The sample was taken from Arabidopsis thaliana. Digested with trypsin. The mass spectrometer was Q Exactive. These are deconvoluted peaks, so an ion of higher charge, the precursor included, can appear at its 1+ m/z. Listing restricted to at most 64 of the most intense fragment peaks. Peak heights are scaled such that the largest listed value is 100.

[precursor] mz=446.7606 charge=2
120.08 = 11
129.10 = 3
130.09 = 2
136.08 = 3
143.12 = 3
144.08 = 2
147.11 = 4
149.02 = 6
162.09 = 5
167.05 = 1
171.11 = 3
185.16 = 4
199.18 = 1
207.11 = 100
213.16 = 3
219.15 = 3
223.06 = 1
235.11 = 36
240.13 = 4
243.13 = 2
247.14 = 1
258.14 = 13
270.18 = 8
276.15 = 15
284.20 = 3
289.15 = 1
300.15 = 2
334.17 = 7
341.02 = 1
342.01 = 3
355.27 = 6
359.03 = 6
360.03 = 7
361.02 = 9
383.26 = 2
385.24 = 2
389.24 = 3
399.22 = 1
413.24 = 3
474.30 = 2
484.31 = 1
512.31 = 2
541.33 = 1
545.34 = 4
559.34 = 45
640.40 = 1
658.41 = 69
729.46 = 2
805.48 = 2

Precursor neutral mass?
891.507 Da, calculated as (m/z − 1.00728) × 2.

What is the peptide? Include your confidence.
SFVLGIEK
Conf.: firm

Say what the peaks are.
120.08: imm(F), 129.10: y1-H2O, 130.09: y1-NH3, 143.12: LG-CO internal, 147.11: y1, 171.11: LG internal, 185.16: VL-CO internal, 207.11: a2, 213.16: VL internal, 219.15: FV-CO internal, 235.11: b2, 243.13: IE internal, 247.14: FV internal, 258.14: y2-H2O, 270.18: VLG internal, 276.15: y2, 284.20: LGI internal, 300.15: GIE internal, 334.17: b3, 383.26: VLGI internal, 389.24: y3, 413.24: LGIE internal, 541.33: y5-H2O, 559.34: y5, 640.40: y6-H2O, 658.41: y6, 805.48: y7

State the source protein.
Protein TIC 100 (TIC100, Q8LPR8), residues 575 to 582 (shared; other genes: 4).